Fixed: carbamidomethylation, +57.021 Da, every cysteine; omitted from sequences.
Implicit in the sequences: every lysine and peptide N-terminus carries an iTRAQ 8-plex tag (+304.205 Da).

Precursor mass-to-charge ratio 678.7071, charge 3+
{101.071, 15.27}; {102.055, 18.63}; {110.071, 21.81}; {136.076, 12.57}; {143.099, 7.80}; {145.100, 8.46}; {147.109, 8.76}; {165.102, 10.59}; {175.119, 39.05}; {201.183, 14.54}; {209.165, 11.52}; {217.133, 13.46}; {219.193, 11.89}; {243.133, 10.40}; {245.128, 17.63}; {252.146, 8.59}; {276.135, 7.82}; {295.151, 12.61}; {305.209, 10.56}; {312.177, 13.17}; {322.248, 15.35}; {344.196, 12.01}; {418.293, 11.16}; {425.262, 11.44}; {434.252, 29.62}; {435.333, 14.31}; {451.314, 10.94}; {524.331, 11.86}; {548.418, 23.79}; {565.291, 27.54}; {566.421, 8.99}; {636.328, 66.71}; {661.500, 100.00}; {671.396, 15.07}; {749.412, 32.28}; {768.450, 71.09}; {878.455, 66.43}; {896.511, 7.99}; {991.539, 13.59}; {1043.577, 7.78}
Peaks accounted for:
y1	175.119
y2	312.177
y3	425.262
y4	524.331
y5	671.396
y6	768.450
y7	896.511
y8	1043.577
b1	434.252
b2	565.291
b3	636.328
b4	749.412
b5	878.455
b6	991.539
y2-NH3	295.151
internal-PF-CO	217.133
internal-IE	243.133
internal-PF	245.128
internal-FQ	276.135
internal-PFV	344.196
imm(Q)	101.071
imm(E)	102.055
imm(H)	110.071
intact tag	305.209
Candidate sequences: {"EMAIELFQPFVIHR": "almost certain, 99%"}
Chemical formula: C88[13C]7H148N23[15N]O23S
Monoisotopic mass: 2033.1075 Da
Error: -3.9 ppm
Matched intensity: 66%
Backbone bonds with an ion: 13 of 13
Protein: DNA-directed RNA polymerase subunit gamma (rpoC1, B0JSN9)
Protein positions: 378-391
Residues whose order the peaks leave open: none

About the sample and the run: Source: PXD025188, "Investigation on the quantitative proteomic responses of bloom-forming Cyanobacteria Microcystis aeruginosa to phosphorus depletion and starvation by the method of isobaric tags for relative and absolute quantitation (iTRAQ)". The sample material stems from Microcystis aeruginosa. The sample: strain: FACHB-905; material: cells; medium: BG-11 with varied phosphorus; time: 7 days; mixed conditions: phosphorus 5.4 mg/L (2 replicates), 0.054 mg/L (3 replicates), 0 mg/L (3 replicates); fraction: SCX fraction 10. Protease for the digest: trypsin. Precursors were fragmented using HCD; instrument: Q Exactive HF.